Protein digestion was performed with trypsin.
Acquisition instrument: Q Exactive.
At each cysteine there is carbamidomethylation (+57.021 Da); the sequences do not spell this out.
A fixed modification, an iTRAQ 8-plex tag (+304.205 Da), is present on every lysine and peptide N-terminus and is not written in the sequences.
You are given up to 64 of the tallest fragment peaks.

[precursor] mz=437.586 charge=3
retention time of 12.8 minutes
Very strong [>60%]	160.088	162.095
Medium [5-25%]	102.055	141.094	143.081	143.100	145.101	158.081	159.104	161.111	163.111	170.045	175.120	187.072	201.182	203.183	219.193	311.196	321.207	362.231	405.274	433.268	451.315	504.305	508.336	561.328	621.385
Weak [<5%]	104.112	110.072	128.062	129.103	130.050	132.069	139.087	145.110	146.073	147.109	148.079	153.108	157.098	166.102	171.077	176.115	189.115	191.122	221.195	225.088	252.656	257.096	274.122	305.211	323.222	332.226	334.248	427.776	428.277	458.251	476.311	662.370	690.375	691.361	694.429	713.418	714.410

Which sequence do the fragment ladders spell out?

With a charge of 3+, the precursor at m/z 437.586 amounts to 1309.736 Da as a neutral molecule.

The y series goes from the C-terminus, and its starting value is water plus a proton (19.018):
y1 451.315: +432.297 = K(+304.21)
y2 508.336: +57.021 = G
y3 621.385: +113.049 = P(+15.99)
Taking the last y ion from MH+ leaves 689.36 = a stretch that the mass alone does not identify

b series (read from the N-terminus; start 1.007, a proton):
b1 362.231: +361.224 = G with the terminal +304.21
b2 433.268: +71.037 = A
b3 504.305: +71.037 = A
b4 561.328: +57.023 = G
b5 690.375: +129.047 = E
What is left from the last b ion to MH+ less water: 602.36 = a stretch that the mass alone does not identify

The peptide GAAGEP[+15.9949]GK is the match, with a theoretical mass of 1309.745 Da.

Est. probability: 0.90
Ion assignments:
  102.055 immonium E
  305.211 intact tag
  311.196 y3^2
  362.231 b1
  405.274 a2
  433.268 b2
  451.315 y1
  476.311 a3
  504.305 b3
  508.336 y2
  561.328 b4
  621.385 y3
  662.370 a5
  690.375 b5